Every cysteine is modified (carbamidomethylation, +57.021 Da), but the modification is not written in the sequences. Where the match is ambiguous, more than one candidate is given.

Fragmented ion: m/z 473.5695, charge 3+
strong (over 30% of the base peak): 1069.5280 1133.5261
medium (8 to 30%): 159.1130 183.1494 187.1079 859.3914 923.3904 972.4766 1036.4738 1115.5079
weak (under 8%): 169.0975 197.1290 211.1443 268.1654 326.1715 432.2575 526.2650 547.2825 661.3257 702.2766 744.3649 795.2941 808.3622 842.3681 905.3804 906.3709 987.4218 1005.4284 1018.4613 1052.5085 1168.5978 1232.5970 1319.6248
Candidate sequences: {"VSVPIDM[+15.9949]NDREK": 0.99}
Mods: oxidation on M7 | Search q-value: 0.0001 | Organism: Trichoplusia ni | Residues the ladder does not order: R10-K12
Annotation: 159.1130 a2, 169.0975 b2-18, 183.1494 int PI-28, 187.1079 b2, 197.1290 int VP, 211.1443 int PI, 268.1654 b3-18, 326.1715 int PID, 432.2575 y3, 547.2825 y4, 661.3257 y5, 702.2766 int PIDM[+15.9949]ND, 744.3649 y6-64, 808.3622 y6, 859.3914 y7-64, 905.3804 y7-18, 906.3709 y7-17, 923.3904 y7, 972.4766 y8-64, 1018.4613 y8-18, 1036.4738 y8, 1069.5280 y9-64, 1115.5079 y9-18, 1133.5261 y9, 1168.5978 y10-64, 1232.5970 y10, 1319.6248 y11

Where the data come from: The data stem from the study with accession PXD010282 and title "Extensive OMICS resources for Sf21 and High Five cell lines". Organisms in this study: Spodoptera frugiperda and Trichoplusia ni. Conditions of this sample: strain: High Five; material: cells; extract: tryptic peptides, high pH reversed-phase prefractionated; method: MaxQuant Andromeda peak list, HCD FTMS. Proteins were proteolysed with trypsin. Multiply charged fragments may be listed at their singly charged m/z, since the data were charge-deconvoluted.